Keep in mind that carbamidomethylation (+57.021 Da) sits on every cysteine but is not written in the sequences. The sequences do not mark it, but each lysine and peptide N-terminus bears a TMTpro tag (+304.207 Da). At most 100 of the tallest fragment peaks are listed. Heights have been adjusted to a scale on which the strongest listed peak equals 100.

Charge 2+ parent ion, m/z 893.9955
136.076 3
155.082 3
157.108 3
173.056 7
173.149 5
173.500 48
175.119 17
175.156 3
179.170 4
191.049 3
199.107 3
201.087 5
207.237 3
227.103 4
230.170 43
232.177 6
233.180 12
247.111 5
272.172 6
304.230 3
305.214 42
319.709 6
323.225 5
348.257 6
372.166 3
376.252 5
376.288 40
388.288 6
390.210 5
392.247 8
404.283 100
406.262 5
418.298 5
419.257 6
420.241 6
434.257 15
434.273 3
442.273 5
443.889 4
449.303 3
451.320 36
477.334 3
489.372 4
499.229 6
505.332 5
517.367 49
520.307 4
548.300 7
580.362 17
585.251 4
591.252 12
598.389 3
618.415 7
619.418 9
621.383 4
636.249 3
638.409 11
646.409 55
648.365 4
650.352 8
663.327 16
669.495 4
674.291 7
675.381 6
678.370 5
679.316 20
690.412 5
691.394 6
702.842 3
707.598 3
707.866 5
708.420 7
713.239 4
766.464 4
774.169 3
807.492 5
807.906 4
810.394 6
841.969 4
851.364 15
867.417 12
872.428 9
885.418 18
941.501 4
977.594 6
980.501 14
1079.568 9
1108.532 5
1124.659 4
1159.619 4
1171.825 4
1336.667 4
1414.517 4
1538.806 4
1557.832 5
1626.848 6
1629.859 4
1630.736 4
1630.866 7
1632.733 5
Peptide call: NEDFGIVQEK 99%
Mods: only the fixed ones; Formula: C67[13C]14H129N15[15N]4O25; Theoretical neutral mass: 1785.9758 Da; Precursor error: +0.4 ppm; Intensity explained: 21%; Bonds covered: 9 of 9; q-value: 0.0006; Measured neutral mass: 1785.976 Da
Matched peaks:
305.21	intact tag
419.26	b1
451.32	y1
520.31	a2
548.30	b2
580.36	y2
663.33	b3
690.41	y3-H2O
691.39	y3-NH3
708.42	y3
807.49	y4
810.39	b4
867.42	b5
977.59	y6
980.50	b6
1079.57	b7
1124.66	y7
1336.67	b9

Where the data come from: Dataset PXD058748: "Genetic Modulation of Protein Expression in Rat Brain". Source organism: Rattus norvegicus. Sample conditions: material: whole brain. Peptides were generated by digestion with trypsin. The measurements used Orbitrap Fusion as the mass spectrometer and HCD for fragmentation.